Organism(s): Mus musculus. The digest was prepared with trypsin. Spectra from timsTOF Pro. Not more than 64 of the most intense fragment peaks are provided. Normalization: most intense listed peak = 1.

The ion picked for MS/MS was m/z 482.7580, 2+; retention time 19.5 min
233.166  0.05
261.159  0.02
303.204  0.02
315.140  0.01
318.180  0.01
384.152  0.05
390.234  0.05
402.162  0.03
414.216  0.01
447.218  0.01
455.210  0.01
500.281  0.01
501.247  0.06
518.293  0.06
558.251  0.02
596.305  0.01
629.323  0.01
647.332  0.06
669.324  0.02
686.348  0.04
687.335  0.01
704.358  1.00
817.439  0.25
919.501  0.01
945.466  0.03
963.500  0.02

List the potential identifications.
FLGEQSVGK
Estimated probability: 99%
Next best: n/a

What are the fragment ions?
303.204 y3, 390.234 y4, 518.293 y5, 647.332 y6, 704.358 y7, 817.439 y8, 261.159 b2, 318.180 b3, 447.218 b4, 500.281 y5-H2O, 629.323 y6-H2O, 686.348 y7-H2O, 687.335 y7-NH3, 558.251 b5-NH3, 233.166 a2, 402.162 internal GEQS

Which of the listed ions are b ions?
b2, b3 and b4.

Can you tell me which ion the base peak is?
The ion observed at m/z 704.358 is y7. It represents the last 7 residues (GEQSVGK), charge 1+.

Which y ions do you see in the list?
y3, y4, y5, y6, y7 and y8.